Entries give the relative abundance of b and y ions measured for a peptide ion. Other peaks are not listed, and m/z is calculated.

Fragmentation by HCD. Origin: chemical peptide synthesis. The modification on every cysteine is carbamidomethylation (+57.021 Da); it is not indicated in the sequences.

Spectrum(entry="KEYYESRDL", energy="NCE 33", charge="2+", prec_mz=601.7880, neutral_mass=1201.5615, data=[
    (132.102,2,"y1"),
    (258.145,27,"b2"),
    (421.208,16,"b3"),
    (478.727,5,"b7++"),
    (490.262,45,"y4"),
    (536.241,11,"b8++"),
    (584.271,9,"b4"),
    (619.305,32,"y5"),
    (713.314,2,"b5"),
    (782.368,45,"y6"),
    (945.431,100,"y7"),
    (1074.474,57,"y8")
])

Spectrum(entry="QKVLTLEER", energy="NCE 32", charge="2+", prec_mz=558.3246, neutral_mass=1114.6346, data=[
    (175.119,16,"y1"),
    (257.161,4,"b2"),
    (304.162,31,"y2"),
    (356.229,16,"b3"),
    (433.204,11,"y3"),
    (469.313,1,"b4"),
    (494.295,7,"y8++"),
    (546.288,27,"y4"),
    (647.336,72,"y5"),
    (760.420,91,"y6"),
    (859.488,100,"y7"),
    (987.583,3,"y8")
])

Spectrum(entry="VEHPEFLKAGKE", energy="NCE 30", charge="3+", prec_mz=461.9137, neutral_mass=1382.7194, data=[
    (148.060,21,"y1"),
    (229.118,24,"b2"),
    (266.658,8,"y5++"),
    (276.155,8,"y2"),
    (296.640,2,"b5++"),
    (323.200,5,"y6++"),
    (333.177,12,"y3"),
    (366.177,46,"b3"),
    (370.174,1,"b6++"),
    (396.734,6,"y7++"),
    (404.214,38,"y4"),
    (461.256,4,"y8++"),
    (509.782,100,"y9++"),
    (532.309,29,"y5"),
    (578.311,54,"y10++"),
    (592.273,10,"b5"),
    (618.840,4,"b11++"),
    (642.833,10,"y11++"),
    (645.393,14,"y6"),
    (739.341,17,"b6"),
    (792.461,18,"y7"),
    (852.425,7,"b7"),
    (921.504,10,"y8"),
    (1018.557,24,"y9")
])

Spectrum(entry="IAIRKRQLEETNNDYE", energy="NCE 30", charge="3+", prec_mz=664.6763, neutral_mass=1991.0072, data=[
    (148.060,18,"y1"),
    (311.124,14,"y2"),
    (554.851,4,"b9++"),
    (619.372,4,"b10++"),
    (669.896,4,"b11++"),
    (726.918,12,"b12++"),
    (783.939,12,"b13++"),
    (841.453,100,"b14++"),
    (922.984,16,"b15++")
])

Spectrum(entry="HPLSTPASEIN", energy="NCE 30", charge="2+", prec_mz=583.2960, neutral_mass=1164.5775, data=[
    (133.061,46,"y1"),
    (235.119,10,"b2"),
    (246.145,24,"y2"),
    (317.171,6,"b6++"),
    (348.203,3,"b3"),
    (352.690,4,"b7++"),
    (396.206,6,"b8++"),
    (536.283,16,"b5"),
    (630.309,3,"y6"),
    (704.373,18,"b7"),
    (791.405,10,"b8"),
    (920.447,100,"b9"),
    (1033.531,21,"b10")
])

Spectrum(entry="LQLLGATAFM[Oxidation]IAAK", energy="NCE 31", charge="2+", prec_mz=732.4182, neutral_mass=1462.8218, data=[
    (147.113,8,"y1"),
    (218.150,4,"y2"),
    (242.150,100,"b2"),
    (289.187,7,"y3"),
    (355.234,58,"b3"),
    (402.271,5,"y4"),
    (468.318,2,"b4"),
    (549.307,5,"y5"),
    (696.375,9,"y6"),
    (767.412,10,"y7"),
    (868.460,19,"y8"),
    (939.497,11,"y9"),
    (996.518,65,"y10"),
    (1109.602,30,"y11"),
    (1222.686,25,"y12")
])

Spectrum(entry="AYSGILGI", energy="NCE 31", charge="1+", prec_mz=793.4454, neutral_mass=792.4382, data=[
    (132.102,6,"y1"),
    (189.123,15,"y2"),
    (235.108,52,"b2"),
    (302.207,38,"y3"),
    (322.140,15,"b3"),
    (379.161,94,"b4"),
    (415.292,4,"y4"),
    (492.245,100,"b5"),
    (605.329,19,"b6"),
    (662.351,10,"b7")
])